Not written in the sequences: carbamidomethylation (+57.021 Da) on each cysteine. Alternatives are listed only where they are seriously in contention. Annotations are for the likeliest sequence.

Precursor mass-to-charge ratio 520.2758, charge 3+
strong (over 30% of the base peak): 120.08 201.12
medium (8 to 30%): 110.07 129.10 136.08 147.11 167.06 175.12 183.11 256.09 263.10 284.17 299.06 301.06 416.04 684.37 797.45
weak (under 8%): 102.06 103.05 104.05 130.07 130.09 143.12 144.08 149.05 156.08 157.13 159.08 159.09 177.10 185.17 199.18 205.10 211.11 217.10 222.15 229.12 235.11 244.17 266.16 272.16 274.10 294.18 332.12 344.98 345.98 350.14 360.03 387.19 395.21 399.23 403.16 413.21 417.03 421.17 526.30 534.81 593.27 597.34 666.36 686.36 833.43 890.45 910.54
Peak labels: 120.08 imm F, 201.12 a2, 797.45 y7, 684.37 y6, 110.07 imm H, 284.17 y2, 147.11 y1, 129.10 y1-H2O, 256.09 int DSA-H2O, 263.10 int FD, 274.10 int DSA, 597.34 y5, 235.11 int FD-CO, 910.54 y8, 526.30 y4, 130.09 y1-NH3, 272.16 int SAI, 387.19 int DSAI, 229.12 b2, 332.12 int FDS-H2O, 413.21 y3, 266.16 y2-H2O, 350.14 int FDS, 534.81 y10++, 395.21 y3-H2O, 102.06 a1, 666.36 y6-H2O, 421.17 int FDSA, 211.11 b2-H2O, 159.08 int SA, 399.23 y7++
Match: EVFDSAILSAIEHK
Reliability: 99%
PTMs: none
Molecular formula: C70H111N17O23
Monoisotopic mass: 1557.8039 Da
Mass error: +1.1 ppm
Explained intensity: 61%
Taxon: Homo sapiens
Observed mass: 1557.806 Da
Residues whose order the peaks leave open: E1-V2, F3-D4, S5-A6

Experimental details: The biological material was derived from Homo sapiens. Experimental condition: material: bladder tissue; method: LC-MS/MS, Q Exactive HF. Cleavage enzyme: trypsin. Fragmentation = HCD.